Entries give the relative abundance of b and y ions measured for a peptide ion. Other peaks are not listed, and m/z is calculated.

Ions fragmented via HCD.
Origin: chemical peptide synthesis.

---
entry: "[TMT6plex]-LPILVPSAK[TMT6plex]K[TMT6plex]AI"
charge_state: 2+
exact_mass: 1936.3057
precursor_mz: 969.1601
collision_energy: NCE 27
Mz: [343.2543, 440.3070, 553.3911, 560.3969, 586.8920, 636.4262, 666.4752, 692.9683, 765.5436, 798.0366, 868.0943, 903.6129, 917.6548, 1075.7240, 1172.7767, 1271.8451, 1384.9292, 1498.0133, 1595.0660]
rel_int: [100.0, 3.0, 10.0, 2.0, 9.0, 4.0, 26.0, 4.0, 66.0, 85.0, 10.0, 14.0, 2.0, 2.0, 61.0, 12.0, 7.0, 2.0, 36.0]
assignment: ["b1", "b2", "b3", "y3", "y7++", "y8++", "b4", "y9++", "b5", "y11++", "b10++", "b11++", "y4", "y6", "y7", "y8", "y9", "y10", "y11"]

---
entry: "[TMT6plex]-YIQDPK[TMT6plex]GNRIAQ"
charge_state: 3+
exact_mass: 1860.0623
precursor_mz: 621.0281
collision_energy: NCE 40
Mz: [147.0764, 218.1135, 393.2336, 487.2987, 506.3176, 508.3141, 556.8405, 602.3605, 614.3540, 630.8713, 634.3762, 658.3631, 687.8927, 734.9253, 749.4031, 1112.6737]
rel_int: [7.0, 4.0, 28.0, 2.0, 15.0, 2.0, 100.0, 5.0, 1.0, 2.0, 10.0, 4.0, 4.0, 2.0, 58.0, 4.0]
assignment: ["y1", "y2", "b1", "y4", "b2", "y7++", "y8++", "b6++", "y9++", "b7++", "b3", "y6", "b8++", "y11++", "b4", "y8"]

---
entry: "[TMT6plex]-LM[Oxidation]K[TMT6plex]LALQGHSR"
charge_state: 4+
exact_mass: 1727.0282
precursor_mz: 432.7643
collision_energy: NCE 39
Mz: [175.1190, 200.1086, 228.6193, 262.1510, 292.6486, 343.2543, 349.1906, 399.2099, 424.2774, 456.2314, 480.8195, 490.2897, 516.3380, 572.8801, 584.2899, 697.3740, 768.4111]
rel_int: [42.0, 12.0, 4.0, 30.0, 3.0, 36.0, 3.0, 17.0, 100.0, 63.0, 31.0, 3.0, 47.0, 6.0, 34.0, 12.0, 5.0]
assignment: ["y1", "y3++", "y4++", "y2", "y5++", "b1", "y6++", "y3", "b3++", "y4", "b4++", "b2", "b5++", "b6++", "y5", "y6", "y7"]

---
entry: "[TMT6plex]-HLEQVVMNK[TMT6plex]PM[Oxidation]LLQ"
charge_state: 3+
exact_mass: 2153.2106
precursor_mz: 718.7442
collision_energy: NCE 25
Mz: [147.0764, 260.1605, 369.2108, 373.2445, 418.7450, 468.2792, 533.7995, 590.8209, 609.3558, 610.3406, 617.3327, 737.4144, 769.4499, 836.4828, 891.4940, 935.5512, 948.0360, 974.5906, 1004.5780, 1066.5917, 1088.6335, 1219.6741, 1318.7424]
rel_int: [9.0, 6.0, 19.0, 1.0, 26.0, 15.0, 3.0, 1.0, 2.0, 2.0, 25.0, 4.0, 100.0, 6.0, 6.0, 5.0, 9.0, 2.0, 11.0, 1.0, 5.0, 5.0, 1.0]
assignment: ["y1", "y2", "b4++", "y3", "b5++", "b6++", "b7++", "b8++", "b3", "y8++", "y5", "b4", "b9++", "b5", "b11++", "b6", "b12++", "y6", "b13++", "b7", "y7", "y8", "y9"]

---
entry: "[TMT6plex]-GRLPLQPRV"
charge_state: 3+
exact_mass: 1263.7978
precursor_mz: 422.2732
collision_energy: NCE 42
Mz: [118.0863, 186.1237, 222.1500, 274.1874, 278.6920, 287.1917, 327.2184, 355.2214, 371.2401, 383.7605, 443.2928, 447.7898, 499.2987, 612.3828, 709.4355, 766.5137, 822.5196, 894.5723]
rel_int: [3.5, 2.3, 100.0, 7.0, 20.9, 17.4, 16.3, 8.1, 43.0, 33.7, 5.8, 34.9, 24.4, 20.9, 27.9, 3.5, 3.5, 1.2]
assignment: ["y1", "y3++", "b2++", "y2", "b3++", "b1", "b4++", "y6++", "y3", "b5++", "b2", "b6++", "y4", "y5", "y6", "b5", "y7", "b6"]

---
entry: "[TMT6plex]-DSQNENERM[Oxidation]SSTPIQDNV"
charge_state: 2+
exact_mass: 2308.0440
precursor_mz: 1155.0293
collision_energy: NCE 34
Mz: [232.1292, 345.1971, 347.1561, 432.2292, 475.2147, 560.2878, 588.2988, 674.3307, 685.3515, 753.8463, 762.3333, 786.3992, 803.3733, 812.8572, 861.3835, 873.4312, 917.4162, 917.9256, 960.4633, 981.9548, 1039.4684, 1046.4587, 1096.4897, 1202.5599, 1263.5997, 1506.6853, 1624.7070]
rel_int: [7.5, 100.0, 3.0, 23.9, 19.4, 25.4, 16.4, 19.4, 41.8, 4.5, 3.0, 6.0, 26.9, 10.4, 3.0, 3.0, 14.9, 11.9, 4.5, 11.9, 31.3, 23.9, 9.0, 6.0, 1.5, 1.5, 3.0]
assignment: ["y2", "b1", "y3", "b2", "y4", "b3", "y5", "b4", "y6", "y13++", "b11++", "y7", "b5", "b12++", "b13++", "y8", "b6", "b14++", "y9", "b15++", "b16++", "b7", "b17++", "b8", "y11", "y13", "b12"]

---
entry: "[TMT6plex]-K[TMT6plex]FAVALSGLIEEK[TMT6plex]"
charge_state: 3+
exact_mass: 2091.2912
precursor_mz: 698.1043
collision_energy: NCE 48
Mz: [294.2177, 367.7519, 376.2757, 403.2704, 452.8047, 488.3232, 505.3183, 544.8652, 587.4281, 588.3813, 616.8920, 634.3609, 734.4965, 747.4450, 805.5336, 860.5291, 904.6021, 917.5505, 975.6392, 1004.5825, 1088.7233, 1175.7552, 1232.7767]
rel_int: [16.0, 33.0, 32.0, 100.0, 70.0, 60.0, 25.0, 14.0, 16.0, 10.0, 7.0, 27.0, 10.0, 13.0, 16.0, 2.0, 11.0, 3.0, 8.0, 3.0, 2.0, 2.0, 2.0]
assignment: ["b1++", "b2++", "y1", "b3++", "b4++", "b5++", "y2", "b6++", "b1", "b7++", "b8++", "y3", "b2", "y4", "b3", "y5", "b4", "y6", "b5", "y7", "b6", "b7", "b8"]

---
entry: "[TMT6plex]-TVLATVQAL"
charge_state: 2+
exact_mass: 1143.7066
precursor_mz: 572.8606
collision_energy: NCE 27
Mz: [132.1019, 203.1390, 331.1976, 430.2863, 543.3704, 614.4075, 715.4551, 814.5236, 942.5822, 1013.6193]
rel_int: [19.1, 41.6, 20.2, 4.5, 13.5, 36.0, 100.0, 61.8, 37.1, 3.4]
assignment: ["y1", "y2", "y3", "b2", "b3", "b4", "b5", "b6", "b7", "b8"]

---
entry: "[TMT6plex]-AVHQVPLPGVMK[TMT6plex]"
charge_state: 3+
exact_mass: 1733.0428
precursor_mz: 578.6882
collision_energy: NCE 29
Mz: [269.1710, 333.2003, 376.2757, 380.7331, 382.7345, 400.2757, 431.2608, 437.2751, 485.8015, 487.8029, 507.3162, 535.3357, 536.3292, 537.3347, 564.8400, 606.3846, 614.3742, 663.4061, 665.3932, 760.4589, 764.4617, 861.5144, 873.5429, 970.5957, 974.5984, 1069.6641]
rel_int: [3.0, 89.0, 12.0, 94.0, 74.0, 5.0, 14.0, 3.0, 11.0, 23.0, 22.0, 2.0, 2.0, 21.0, 3.0, 7.0, 2.0, 16.0, 25.0, 100.0, 52.0, 2.0, 7.0, 41.0, 17.0, 1.0]
assignment: ["b3++", "b4++", "y1", "y5++", "b5++", "b2", "b6++", "y6++", "y7++", "b7++", "y2", "y8++", "b8++", "b3", "b9++", "y3", "b10++", "y4", "b4", "y5", "b5", "b6", "y6", "y7", "b7", "y8"]

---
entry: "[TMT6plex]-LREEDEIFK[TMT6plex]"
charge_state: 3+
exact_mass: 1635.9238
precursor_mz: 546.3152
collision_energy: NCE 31
Mz: [250.1813, 262.1757, 314.7026, 318.7177, 376.2757, 379.2239, 436.7374, 501.2587, 523.3442, 557.8007, 631.3349, 636.4282, 765.4708, 872.4675, 880.4977, 1001.5101, 1114.5941]
rel_int: [3.0, 5.0, 4.0, 1.0, 19.0, 11.0, 100.0, 39.0, 44.0, 14.0, 5.0, 15.0, 27.0, 3.0, 4.0, 4.0, 3.0]
assignment: ["b2++", "y2++", "b3++", "y3++", "y1", "b4++", "b5++", "b6++", "y2", "b7++", "b8++", "y3", "y4", "b5", "y5", "b6", "b7"]

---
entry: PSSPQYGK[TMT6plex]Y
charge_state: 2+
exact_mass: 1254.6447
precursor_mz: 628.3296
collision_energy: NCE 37
Mz: [182.0812, 185.0921, 272.1241, 444.2448, 492.7712, 497.2354, 536.2872, 539.3391, 596.3605, 759.4238, 887.4824, 984.5352, 1071.5673, 1158.5992]
rel_int: [3.0, 13.0, 7.0, 1.0, 20.0, 2.0, 1.0, 13.0, 79.0, 100.0, 21.0, 40.0, 7.0, 9.0]
assignment: ["y1", "b2", "b3", "y5++", "y6++", "b5", "y7++", "y2", "y3", "y4", "y5", "y6", "y7", "y8"]

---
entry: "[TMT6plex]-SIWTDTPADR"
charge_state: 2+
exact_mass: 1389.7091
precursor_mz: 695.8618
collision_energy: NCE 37
Mz: [175.1190, 290.1459, 317.2022, 361.1830, 430.2863, 458.2358, 559.2834, 616.3656, 717.4133, 775.3581, 832.4402, 933.4879, 961.4374, 1074.5215, 1101.5778, 1216.6047]
rel_int: [100.0, 4.0, 50.0, 2.0, 38.0, 21.0, 100.0, 21.0, 11.0, 9.0, 78.0, 15.0, 17.0, 9.0, 2.0, 14.0]
assignment: ["y1", "y2", "b1", "y3", "b2", "y4", "y5", "b3", "b4", "y7", "b5", "b6", "y8", "y9", "b8", "b9"]

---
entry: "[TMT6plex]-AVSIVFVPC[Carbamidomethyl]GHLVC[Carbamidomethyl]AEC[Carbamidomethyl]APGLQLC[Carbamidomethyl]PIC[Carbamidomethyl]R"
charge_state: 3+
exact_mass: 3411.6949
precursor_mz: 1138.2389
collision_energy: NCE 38
Mz: [175.1190, 301.2073, 335.1496, 400.2757, 487.3078, 545.2864, 600.3918, 698.8841, 699.4603, 705.3171, 755.4261, 804.9603, 818.4011, 846.5287, 884.9756, 945.5970, 985.0155, 1116.5653, 1202.6805, 1213.6180, 1259.7019, 1284.6552, 1444.6858, 1573.7284, 1644.7655, 1804.7961]
rel_int: [10.0, 26.0, 6.0, 22.0, 35.0, 25.0, 55.0, 50.0, 79.0, 9.0, 22.0, 12.0, 9.0, 100.0, 6.0, 97.0, 3.0, 5.0, 4.0, 44.0, 6.0, 6.0, 6.0, 4.0, 5.0, 5.0]
assignment: ["y1", "b1", "y2", "b2", "b3", "y4", "b4", "b11++", "b5", "y5", "b12++", "b13++", "y6", "b6", "b14++", "b7", "b16++", "y9", "b9", "y10", "b10", "y11", "y12", "y13", "y14", "y15"]